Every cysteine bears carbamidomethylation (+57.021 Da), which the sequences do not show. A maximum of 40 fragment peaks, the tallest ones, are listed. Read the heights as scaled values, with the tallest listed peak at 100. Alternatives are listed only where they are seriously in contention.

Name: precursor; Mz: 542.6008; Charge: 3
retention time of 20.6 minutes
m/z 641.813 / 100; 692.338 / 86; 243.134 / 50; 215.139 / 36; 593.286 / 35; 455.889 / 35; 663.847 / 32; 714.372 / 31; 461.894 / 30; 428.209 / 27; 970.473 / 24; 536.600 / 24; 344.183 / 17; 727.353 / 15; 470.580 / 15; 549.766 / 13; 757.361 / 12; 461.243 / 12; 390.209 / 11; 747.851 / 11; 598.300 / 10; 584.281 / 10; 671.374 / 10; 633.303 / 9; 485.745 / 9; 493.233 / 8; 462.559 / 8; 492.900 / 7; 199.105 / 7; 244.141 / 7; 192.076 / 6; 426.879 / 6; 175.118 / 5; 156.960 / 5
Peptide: IETPSQGSVEHAGSAR
ID confidence: very strong, 99%
PTMs: none
Chemical formula: C66H108N22O26
Share of listed intensity explained: 74%
Bond coverage: 10 of 15
Species: Ferrimicrobium acidiphilum
Specificity: one end was not made by the enzyme
Residues whose order the peaks leave open: I1-E2, G7-V9, G13-A15
Interpreted peaks: y1 (175.118), y4 (390.209), y5 (461.243), y6 (598.300), y7 (727.353), y10 (970.473), y10++ (485.745), y11++ (549.766), y12++ (593.286), y13++ (641.813), y13+++ (428.209), y14++ (692.338), y14+++ (461.894), b2 (243.134), b3 (344.183), y12-H2O++ (584.281), y13-NH3++ (633.303), y15-H2O++ (747.851), a2 (215.139), prec-H2O+++ (536.600)

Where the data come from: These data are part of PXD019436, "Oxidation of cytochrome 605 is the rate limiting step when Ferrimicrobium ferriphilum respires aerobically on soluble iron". Source species: Ferrimicrobium acidiphilum DSM 19497. The protease here was trypsin. The instrument in this experiment was Orbitrap Fusion; ions were fragmented by HCD.